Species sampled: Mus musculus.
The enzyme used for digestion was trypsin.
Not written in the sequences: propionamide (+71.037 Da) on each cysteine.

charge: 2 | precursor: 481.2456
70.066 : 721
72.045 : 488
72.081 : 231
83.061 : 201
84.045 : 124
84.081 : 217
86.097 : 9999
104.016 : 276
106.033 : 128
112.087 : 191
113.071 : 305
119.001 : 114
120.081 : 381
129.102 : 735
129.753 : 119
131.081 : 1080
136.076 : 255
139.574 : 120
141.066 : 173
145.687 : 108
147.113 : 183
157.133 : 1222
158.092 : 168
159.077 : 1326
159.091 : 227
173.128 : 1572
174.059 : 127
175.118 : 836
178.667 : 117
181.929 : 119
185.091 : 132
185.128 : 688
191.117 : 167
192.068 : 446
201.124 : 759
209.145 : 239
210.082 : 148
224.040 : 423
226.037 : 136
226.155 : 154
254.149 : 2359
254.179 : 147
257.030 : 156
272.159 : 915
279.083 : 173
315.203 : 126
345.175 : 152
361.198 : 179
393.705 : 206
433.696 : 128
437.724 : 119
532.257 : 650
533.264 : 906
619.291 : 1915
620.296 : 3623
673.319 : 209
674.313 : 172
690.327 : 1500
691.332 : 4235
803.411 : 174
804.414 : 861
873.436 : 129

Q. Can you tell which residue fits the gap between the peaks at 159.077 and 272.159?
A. The peaks are 113.082 apart, matching leucine or isoleucine (L/I) with residue mass 113.084.

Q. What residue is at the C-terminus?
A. Arginine (R)

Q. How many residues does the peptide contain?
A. Residues: 9.

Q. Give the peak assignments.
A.
m/z 175.118: y1 +R
m/z 361.198: y2 +W
m/z 532.257: y4 +GN
m/z 619.291: y5 +S
m/z 690.327: y6 +A
m/z 803.411: y7 +L
m/z 159.077: b2 +AS
m/z 272.159: b3 +L
m/z 158.092: y1-NH3
m/z 141.066: b2-H2O
m/z 254.149: b3-H2O
m/z 131.081: a2
m/z 157.133: LA-CO internal
m/z 173.128: SL-CO internal
m/z 185.128: LA internal
m/z 201.124: SL internal
m/z 86.097: Imm-L/I
m/z 112.087: Imm-R-NH3
m/z 159.091: Imm-W

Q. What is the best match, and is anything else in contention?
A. ASLASGNWR [99%]

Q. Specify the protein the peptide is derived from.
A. Melanoma-associated antigen D1 (Maged1, Q9QYH6), residues 263 to 271.

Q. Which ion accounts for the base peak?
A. For m/z 86.097, the assignment is Imm-L/I: the immonium ion of leucine or isoleucine.